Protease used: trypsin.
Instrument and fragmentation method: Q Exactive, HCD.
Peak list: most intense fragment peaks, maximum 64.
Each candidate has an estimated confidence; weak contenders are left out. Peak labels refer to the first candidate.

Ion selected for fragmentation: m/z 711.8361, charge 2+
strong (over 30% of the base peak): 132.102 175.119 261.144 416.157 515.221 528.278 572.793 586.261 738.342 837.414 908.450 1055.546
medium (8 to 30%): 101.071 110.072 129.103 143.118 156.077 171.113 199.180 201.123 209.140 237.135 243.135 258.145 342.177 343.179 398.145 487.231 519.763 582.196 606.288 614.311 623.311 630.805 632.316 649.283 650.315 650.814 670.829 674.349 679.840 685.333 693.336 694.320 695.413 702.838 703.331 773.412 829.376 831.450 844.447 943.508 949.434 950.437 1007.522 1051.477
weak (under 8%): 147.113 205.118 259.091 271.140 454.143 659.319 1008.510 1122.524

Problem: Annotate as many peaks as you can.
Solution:
147.113,y1
738.342,y7
837.414,y8
908.450,y9
1007.522,y10
572.793,y11(2+)
416.157,b3
515.221,b4
586.261,b5
685.333,b6
129.103,y1-H2O
258.145,y2-NH3
674.349,y7-CH4SO
773.412,y8-CH4SO
844.447,y9-CH4SO
398.145,b3-H2O
487.231,a4
679.840,parent-CH4SO(2+)
702.838,parent-H2O(2+)
703.331,parent-NH3(2+)
101.071,immonium Q
110.072,immonium H
1008.510,y10 isotope

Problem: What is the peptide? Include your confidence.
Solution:
1) YDHVAVGTGTM(ox)QK, secure, 99%

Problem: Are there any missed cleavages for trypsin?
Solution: No missed sites.

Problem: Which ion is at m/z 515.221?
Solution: The ion at m/z 515.221 is b4, corresponding to the first 4 residues (YDHV), charge 1+.

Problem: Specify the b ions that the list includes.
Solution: b3, b4, b5 and b6.

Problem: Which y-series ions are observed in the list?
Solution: y1, y7, y8, y9, y10 and y11.